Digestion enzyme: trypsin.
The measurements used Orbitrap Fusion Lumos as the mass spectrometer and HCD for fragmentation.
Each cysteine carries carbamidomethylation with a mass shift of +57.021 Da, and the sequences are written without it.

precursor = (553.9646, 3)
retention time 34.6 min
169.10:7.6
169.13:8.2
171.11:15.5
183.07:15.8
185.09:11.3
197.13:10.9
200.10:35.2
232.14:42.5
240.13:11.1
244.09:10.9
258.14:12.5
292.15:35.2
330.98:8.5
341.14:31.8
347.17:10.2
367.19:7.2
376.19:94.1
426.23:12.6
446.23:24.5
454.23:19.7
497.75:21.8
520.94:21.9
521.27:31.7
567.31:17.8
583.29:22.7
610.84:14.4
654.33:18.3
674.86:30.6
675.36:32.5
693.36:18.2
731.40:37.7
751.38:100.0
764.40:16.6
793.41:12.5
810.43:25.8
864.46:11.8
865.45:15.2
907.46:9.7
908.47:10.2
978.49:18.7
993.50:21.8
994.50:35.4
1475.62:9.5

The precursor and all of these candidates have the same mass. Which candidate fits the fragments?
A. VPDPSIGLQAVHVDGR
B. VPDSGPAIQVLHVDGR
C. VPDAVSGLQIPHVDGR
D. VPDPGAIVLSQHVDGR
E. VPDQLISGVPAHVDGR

Best fit: E
Count the b and y ions that match: 7 for A, 8 for B, 7 for C, 7 for D and 14 for E.

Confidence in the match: near certain, 99%
Fragment annotation: 232.14 [y2 +GR], 347.17 [y3 +D], 446.23 [y4 +V], 583.29 [y5 +H], 292.15 [y5²⁺], 654.33 [y6 +A], 751.38 [y7 +P], 376.19 [y7²⁺], 994.50 [y10 +SGV], 497.75 [y10²⁺], 610.84 [y12²⁺ +LI], 674.86 [y13²⁺ +Q], 520.94 [y15³⁺ +PD], 197.13 [b2 +VP], 810.43 [b8], 367.19 [y7-H2O²⁺], 793.41 [b8-NH3], 169.13 [a2], 169.10 [internal-PA], 240.13 [internal-ISG-H2O], 244.09 [internal-DQ], 258.14 [internal-ISG], 341.14 [internal-PDQ], 567.31 [internal-PDQLI], 521.27 [y15³⁺ 13C], 675.36 [y13²⁺ 13C]